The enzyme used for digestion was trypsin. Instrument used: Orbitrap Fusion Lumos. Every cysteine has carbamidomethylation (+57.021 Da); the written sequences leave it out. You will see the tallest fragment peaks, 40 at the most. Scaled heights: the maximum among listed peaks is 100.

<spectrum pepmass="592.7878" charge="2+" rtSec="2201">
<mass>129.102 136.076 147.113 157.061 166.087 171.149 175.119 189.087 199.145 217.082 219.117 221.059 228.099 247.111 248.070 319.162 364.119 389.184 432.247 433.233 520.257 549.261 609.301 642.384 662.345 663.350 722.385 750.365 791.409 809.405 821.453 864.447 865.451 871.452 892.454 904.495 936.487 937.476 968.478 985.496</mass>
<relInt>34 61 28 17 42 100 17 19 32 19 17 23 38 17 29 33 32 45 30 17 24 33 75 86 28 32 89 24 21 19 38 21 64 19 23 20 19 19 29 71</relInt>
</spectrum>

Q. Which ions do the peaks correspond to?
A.
722.385 y6+
609.301 y5+
136.076 imm. Y
821.453 y7+
364.119 b3+
968.478 y8+
904.495 y8-CH4SO+
189.087 a2+
217.082 b2+
175.119 y1+

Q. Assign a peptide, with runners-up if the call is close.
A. SEM(ox)VIYEAAR (99%)

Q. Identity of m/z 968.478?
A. You are looking at y8+ at m/z 968.478, which corresponds to the last 8 residues (MVIYEAAR), charge 1+.

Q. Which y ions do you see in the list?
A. y1, y5, y6, y7 and y8.